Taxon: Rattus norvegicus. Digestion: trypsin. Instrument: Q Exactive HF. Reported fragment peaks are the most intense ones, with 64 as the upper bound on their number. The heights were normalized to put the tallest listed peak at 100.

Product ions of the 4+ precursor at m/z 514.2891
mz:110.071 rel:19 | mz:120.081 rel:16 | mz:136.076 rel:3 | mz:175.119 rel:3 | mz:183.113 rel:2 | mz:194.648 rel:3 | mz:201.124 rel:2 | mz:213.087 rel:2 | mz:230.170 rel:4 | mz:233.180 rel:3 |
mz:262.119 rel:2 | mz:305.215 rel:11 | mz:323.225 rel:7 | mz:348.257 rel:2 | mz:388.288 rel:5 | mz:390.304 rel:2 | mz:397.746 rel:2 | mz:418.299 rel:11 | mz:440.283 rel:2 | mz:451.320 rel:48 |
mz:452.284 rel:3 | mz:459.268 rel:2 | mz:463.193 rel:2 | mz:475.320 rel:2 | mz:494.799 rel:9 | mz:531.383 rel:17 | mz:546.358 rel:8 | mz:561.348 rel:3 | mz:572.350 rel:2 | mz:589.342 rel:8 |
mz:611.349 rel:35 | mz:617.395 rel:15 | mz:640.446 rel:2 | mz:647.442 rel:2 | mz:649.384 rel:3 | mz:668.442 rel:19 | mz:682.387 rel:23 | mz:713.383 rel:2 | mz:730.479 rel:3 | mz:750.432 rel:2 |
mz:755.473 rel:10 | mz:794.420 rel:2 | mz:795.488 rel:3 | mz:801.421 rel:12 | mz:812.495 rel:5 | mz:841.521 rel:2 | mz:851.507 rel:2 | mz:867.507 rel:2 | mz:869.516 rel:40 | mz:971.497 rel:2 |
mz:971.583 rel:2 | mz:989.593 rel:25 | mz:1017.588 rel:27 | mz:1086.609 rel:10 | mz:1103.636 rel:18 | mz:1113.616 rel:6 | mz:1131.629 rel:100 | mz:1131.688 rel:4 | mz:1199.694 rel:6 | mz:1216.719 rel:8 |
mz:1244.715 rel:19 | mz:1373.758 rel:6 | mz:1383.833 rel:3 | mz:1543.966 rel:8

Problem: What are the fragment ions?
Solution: y1 451.320 | b6 869.516 | y2 611.349 | y3 682.387 | imm(H) 110.071 | b3 668.442 | b2 531.383 | imm(F) 120.081 | cleaved tag 305.215 | b1 418.299 | b4 755.473 | b5 812.495 | b6-H2O 851.507 | a1 390.304 | a3 640.446 | internal-FN 262.119 | a6 841.521 | b5-H2O++ 397.746

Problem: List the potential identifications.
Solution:
* [+304.2071]-IIHSGGFNLEAC[+57.0215]K[+304.2071]: secure, 99%

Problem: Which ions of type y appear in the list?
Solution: y1, y2 and y3.

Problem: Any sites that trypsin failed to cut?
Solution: Zero.

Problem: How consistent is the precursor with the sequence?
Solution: theoretical_mz=514.2892; error=-0.1 ppm.

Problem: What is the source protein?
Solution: Guanine nucleotide-binding protein G(z) subunit alpha (Gnaz, P19627), residues 55 to 67.